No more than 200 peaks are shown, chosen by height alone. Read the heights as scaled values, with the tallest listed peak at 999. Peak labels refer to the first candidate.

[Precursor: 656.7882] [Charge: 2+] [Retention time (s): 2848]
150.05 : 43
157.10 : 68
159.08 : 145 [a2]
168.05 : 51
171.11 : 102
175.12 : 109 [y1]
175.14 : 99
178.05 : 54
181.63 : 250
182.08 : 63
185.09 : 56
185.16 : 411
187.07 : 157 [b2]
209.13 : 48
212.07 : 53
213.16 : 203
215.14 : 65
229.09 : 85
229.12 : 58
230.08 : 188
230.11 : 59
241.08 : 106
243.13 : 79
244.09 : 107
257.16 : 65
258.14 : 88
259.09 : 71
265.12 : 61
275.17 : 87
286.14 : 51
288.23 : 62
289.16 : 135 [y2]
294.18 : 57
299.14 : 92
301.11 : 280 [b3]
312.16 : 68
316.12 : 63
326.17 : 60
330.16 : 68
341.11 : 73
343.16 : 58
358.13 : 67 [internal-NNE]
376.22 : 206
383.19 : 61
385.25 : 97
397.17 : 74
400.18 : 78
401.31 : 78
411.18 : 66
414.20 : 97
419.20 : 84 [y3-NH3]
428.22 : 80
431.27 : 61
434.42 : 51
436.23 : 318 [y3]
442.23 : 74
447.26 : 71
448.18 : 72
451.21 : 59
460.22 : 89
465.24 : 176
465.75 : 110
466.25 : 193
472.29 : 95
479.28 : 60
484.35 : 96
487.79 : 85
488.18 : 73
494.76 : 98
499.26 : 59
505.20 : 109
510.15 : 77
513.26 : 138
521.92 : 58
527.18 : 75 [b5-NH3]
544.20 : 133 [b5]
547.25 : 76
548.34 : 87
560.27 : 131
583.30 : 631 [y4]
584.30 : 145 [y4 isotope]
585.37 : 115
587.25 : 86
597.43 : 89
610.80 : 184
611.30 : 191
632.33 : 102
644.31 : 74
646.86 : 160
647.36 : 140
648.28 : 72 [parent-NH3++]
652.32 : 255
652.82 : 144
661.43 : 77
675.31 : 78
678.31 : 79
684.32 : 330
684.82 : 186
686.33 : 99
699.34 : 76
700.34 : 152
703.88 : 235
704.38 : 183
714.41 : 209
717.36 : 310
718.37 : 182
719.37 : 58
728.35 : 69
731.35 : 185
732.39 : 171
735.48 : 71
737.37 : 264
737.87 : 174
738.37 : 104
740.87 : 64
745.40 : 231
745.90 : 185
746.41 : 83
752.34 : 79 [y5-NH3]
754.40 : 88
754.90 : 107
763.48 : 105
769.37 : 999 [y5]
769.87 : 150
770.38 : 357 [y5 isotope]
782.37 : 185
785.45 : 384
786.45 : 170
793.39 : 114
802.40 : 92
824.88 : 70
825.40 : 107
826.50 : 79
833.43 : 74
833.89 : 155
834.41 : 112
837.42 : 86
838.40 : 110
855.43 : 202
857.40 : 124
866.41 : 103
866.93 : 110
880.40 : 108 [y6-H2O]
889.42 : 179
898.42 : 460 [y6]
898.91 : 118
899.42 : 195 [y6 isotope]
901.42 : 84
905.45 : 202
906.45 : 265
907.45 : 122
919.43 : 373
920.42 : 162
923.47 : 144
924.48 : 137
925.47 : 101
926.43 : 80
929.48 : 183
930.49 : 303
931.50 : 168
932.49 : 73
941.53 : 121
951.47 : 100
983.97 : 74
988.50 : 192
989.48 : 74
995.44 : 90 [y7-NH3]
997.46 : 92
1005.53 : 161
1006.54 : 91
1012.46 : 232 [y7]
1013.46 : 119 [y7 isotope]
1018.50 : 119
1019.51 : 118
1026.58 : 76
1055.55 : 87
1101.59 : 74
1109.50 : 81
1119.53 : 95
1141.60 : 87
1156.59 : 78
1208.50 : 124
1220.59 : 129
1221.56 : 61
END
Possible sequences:
1. DANNEWFFNR [very high, 99%]
PTMs: none
Chemical formula: C59H77N17O18
Monoisotopic mass: 1311.5632 Da
Precursor error: -1.1 ppm
Protein: Dolichyl-phosphate-mannose--protein mannosyltransferase 2 (PMT2, P31382)
Residues: 384-393
Protein's organism: Saccharomyces cerevisiae
Residues the ladder does not order: D1-A2

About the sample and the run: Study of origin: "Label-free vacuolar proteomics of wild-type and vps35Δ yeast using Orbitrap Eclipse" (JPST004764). The sample material stems from Saccharomyces cerevisiae. The sample: strain: BY4741; material: isolated vacuoles; genotype: wild type; time: stationary phase. Protease: trypsin. Which instrument and fragmentation? Orbitrap Eclipse and HCD.